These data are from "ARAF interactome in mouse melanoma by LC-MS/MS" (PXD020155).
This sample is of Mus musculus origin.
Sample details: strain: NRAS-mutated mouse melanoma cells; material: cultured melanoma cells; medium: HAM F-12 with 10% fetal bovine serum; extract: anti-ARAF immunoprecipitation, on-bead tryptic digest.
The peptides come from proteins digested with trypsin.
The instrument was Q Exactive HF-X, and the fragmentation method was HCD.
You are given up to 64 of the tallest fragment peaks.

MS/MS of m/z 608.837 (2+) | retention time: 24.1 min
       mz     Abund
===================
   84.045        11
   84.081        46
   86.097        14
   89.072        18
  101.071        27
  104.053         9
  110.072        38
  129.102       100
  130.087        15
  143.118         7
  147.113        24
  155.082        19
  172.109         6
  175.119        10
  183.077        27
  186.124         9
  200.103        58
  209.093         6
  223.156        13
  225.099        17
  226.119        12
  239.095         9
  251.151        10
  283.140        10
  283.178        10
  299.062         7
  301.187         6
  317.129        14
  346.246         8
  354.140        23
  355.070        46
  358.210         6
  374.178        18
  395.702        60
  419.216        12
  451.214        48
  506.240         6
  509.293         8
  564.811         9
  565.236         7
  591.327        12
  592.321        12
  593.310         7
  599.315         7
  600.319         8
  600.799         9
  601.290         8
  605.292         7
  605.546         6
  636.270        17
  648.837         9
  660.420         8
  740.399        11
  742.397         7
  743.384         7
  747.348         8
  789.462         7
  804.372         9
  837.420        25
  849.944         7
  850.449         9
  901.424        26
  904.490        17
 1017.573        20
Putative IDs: {"AQLDEWKAKK": "almost certain"}
PTMs: none
Monoisotopic mass: 1215.6612 Da
Matched intensity: 39%
Cleavages seen: 6 of 9
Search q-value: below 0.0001
Taxon: Mus musculus
Peak annotations:
- 84.045: immonium E-H2O
- 84.081: immonium K-NH3
- 86.097: immonium L/I
- 101.071: immonium Q
- 129.102: y1-H2O
- 130.087: y1-NH3
- 147.113: y1
- 172.109: a2
- 183.077: b2-NH3
- 200.103: b2
- 346.246: y3
- 509.293: y8^2+
- 564.811: y9-NH3^2+
- 600.319: precursor-NH3^2+
- 660.420: y5
- 789.462: y6
- 904.490: y7
- 1017.573: y8
Further peaks fit a co-eluting peptide: SHEPNAPGSAGIQTSEKPREGPGK, charge 4, m/z 608.56; its peaks: b2 225.099, y3 301.187, b3 354.140, y4 358.210, b5 565.236, b6 636.270